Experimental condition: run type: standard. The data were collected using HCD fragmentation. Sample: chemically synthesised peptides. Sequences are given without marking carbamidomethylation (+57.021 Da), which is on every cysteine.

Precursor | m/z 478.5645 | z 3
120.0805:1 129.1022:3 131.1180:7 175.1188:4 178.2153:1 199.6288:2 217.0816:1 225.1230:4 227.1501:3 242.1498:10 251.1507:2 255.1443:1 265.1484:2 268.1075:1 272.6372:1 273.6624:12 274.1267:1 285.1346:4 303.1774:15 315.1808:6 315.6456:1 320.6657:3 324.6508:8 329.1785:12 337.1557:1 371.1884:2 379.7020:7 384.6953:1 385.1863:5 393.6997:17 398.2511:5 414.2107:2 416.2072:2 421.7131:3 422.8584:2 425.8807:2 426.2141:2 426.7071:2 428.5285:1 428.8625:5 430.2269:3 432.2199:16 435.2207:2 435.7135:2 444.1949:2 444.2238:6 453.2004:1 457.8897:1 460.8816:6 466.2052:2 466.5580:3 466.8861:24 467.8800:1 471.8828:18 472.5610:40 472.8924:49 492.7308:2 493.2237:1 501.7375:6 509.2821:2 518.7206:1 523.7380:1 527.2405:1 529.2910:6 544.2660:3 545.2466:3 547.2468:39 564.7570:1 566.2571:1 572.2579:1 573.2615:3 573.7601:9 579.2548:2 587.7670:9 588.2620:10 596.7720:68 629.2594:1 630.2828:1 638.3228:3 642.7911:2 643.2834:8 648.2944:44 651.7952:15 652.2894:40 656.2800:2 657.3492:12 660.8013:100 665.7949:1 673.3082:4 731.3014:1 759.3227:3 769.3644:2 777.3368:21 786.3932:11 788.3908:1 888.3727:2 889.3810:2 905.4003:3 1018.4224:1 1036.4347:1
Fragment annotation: 175.12 y(1) | 199.63 b(3)++ | 217.08 internal TD | 225.12 b(2)-NH3 | 242.15 b(2) | 265.15 b(4)++ | 274.13 y(4)++ | 303.18 y(2) | 315.65 y(5)-H2O++ | 320.67 b(5)-NH3++ | 324.65 y(5)++ | 329.18 b(5)++ | 384.70 b(6)-H2O++ | 385.19 b(6)-NH3++ | 393.70 b(6)++ | 398.25 b(3) | 414.21 y(3)-H2O | 416.21 internal QRM | 432.22 y(3) | 435.22 b(7)-H2O++ | 435.71 b(7)-NH3++ | 444.19 y(7)-H2O++ | 444.22 b(7)++ | 453.20 y(7)++ | 472.56 p-H2O+++ | 472.89 p-NH3+++ | 492.73 b(8)-H2O++ | 493.22 b(8)-NH3++ | 501.74 b(8)++ | 518.72 y(8)++ | 529.29 b(4) | 544.27 internal QRMQ | 545.25 internal RMQE | 547.25 y(4) | 566.26 b(9)++ | 587.77 y(9)-H2O++ | 588.26 y(9)-NH3++ | 596.77 y(9)++ | 630.28 b(10)++ | 648.29 y(5) | 651.80 y(10)-H2O++ | 652.29 y(10)-NH3++ | 657.35 b(5) | 660.80 y(10)++ | 759.32 y(6)-H2O | 769.36 b(6)-NH3 | 777.34 y(6) | 786.39 b(6) | 888.37 y(7)-NH3 | 905.40 y(7) | 1018.42 y(8)-H2O | 1036.43 y(8)
Leading candidate: LQRMQETDEQR
Chance of being right: 0.99
PTMs: none
Calculated monoisotopic mass: 1432.6729 Da
Explained intensity: 78%
Cleavages seen: 10 of 10
Observed mass: 1432.672 Da
Order not fixed by the main ion series: none